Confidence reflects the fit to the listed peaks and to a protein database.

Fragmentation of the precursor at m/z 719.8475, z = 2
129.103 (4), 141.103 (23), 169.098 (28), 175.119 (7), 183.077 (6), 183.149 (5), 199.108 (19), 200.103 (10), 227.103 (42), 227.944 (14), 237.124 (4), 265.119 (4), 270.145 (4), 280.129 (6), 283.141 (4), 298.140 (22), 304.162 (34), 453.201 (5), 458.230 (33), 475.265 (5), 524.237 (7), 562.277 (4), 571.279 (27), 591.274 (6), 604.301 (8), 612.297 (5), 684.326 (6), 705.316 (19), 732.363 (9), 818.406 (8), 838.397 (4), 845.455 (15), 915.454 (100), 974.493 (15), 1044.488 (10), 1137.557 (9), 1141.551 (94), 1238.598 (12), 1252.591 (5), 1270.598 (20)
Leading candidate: APEPEPLNTADER
P(correct): 99%
Calculated monoisotopic mass: 1437.6736 Da | Share of listed intensity explained: 81% | Bonds covered: 10 of 12 | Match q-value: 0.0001 | From protein: Aspartyl aminopeptidase (DNPEP, G5AKJ4) | Residues: 227-239 | Neutral mass: 1437.680 Da
Fragment matches:
129.103 4 unknown
141.103 23 a2
169.098 28 b2
175.119 7 y1
183.077 6 unknown
183.149 5 unknown
199.108 19 int(PE-CO)
200.103 10 unknown
227.103 42 int(PE)
227.944 14 unknown
237.124 4 unknown
265.119 4 unknown
270.145 4 a3
280.129 6 b3-H2O
283.141 4 unknown
298.140 22 b3
304.162 34 y2
453.201 5 int(PEPE)
458.230 33 y8^2+
475.265 5 unknown
524.237 7 b5
562.277 4 y10-H2O^2+
571.279 27 y10^2+
591.274 6 y5
604.301 8 unknown
612.297 5 int(PLNTAD)
684.326 6 y12^2+
705.316 19 y6
732.363 9 unknown
818.406 8 y7
838.397 4 unknown
845.455 15 unknown
915.454 100 y8
974.493 15 unknown
1044.488 10 y9
1137.557 9 unknown
1141.551 94 y10
1238.598 12 unknown
1252.591 5 y11-H2O
1270.598 20 y11

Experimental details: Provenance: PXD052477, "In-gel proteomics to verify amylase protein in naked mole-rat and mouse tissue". Species in the dataset: Mus musculus and Heterocephalus glaber. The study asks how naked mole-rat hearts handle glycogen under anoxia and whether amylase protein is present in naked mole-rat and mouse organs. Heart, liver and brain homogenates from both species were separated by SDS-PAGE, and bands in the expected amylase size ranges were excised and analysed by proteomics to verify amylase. Sample details: extract: in-gel tryptic digest. Peptides were produced with trypsin as the protease. The fragmentation method was HCD, and the measurements were made on Orbitrap Exploris 480.